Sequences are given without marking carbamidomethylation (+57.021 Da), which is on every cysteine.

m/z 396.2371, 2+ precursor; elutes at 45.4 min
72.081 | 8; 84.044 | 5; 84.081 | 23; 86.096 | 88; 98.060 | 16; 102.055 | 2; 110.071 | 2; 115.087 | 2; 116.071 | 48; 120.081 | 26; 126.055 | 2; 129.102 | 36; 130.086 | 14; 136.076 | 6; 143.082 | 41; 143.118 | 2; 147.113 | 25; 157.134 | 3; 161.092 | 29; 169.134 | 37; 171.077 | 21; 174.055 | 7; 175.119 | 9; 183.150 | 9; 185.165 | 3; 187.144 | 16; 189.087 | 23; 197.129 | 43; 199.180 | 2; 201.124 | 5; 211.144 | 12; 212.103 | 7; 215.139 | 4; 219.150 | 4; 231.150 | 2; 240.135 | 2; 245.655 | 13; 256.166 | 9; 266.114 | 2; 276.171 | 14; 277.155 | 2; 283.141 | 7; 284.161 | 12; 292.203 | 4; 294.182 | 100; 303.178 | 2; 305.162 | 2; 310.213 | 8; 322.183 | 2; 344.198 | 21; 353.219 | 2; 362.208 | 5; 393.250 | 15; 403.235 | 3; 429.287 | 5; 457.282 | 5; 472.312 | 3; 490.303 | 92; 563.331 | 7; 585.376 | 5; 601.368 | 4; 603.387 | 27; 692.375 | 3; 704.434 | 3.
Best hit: STLPVFK
Confidence: confident, 99%
Formula: C38H62N8O10
Calculated monoisotopic mass: 790.4589 Da
Error: +1.0 ppm
Explained intensity: 76%
Cleavages seen: 6 of 6
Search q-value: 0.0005
Protein match: ABC transporter B member 28 (KIW84_013051, A0A9D5GX69)
Protein's organism: Pisum sativum
Stretches of unproven order: none
Interpreted peaks:
- y1 +K, 147.113
- y2 +F, 294.182
- y3 +V, 393.250
- y4 +P, 490.303
- y4++, 245.655
- y5 +L, 603.387
- y6 +T, 704.434
- b2 +ST, 189.087
- y1-H2O, 129.102
- y1-NH3, 130.086
- y2-H2O, 276.171
- y2-NH3, 277.155
- b2-H2O, 171.077
- b3-H2O, 284.161
- a2, 161.092
- int(PV-CO), 169.134
- int(LP-CO), 183.150
- int(TL-CO), 187.144
- int(PV), 197.129
- int(LP), 211.144
- int(TL), 215.139
- int(LPV), 310.213
- int(PVF), 344.198
- int(LPVF), 457.282
- imm(V), 72.081
- imm(K-NH3), 84.081
- imm(L/I), 86.096
- imm(F), 120.081

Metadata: Sample: Lathyrus oleraceus. Sample conditions: material: chloroplast membrane fraction; extract: sucrose gradient membrane fraction, in-gel tryptic digest. Proteins were proteolysed with trypsin. For these measurements the instrument was Orbitrap Eclipse.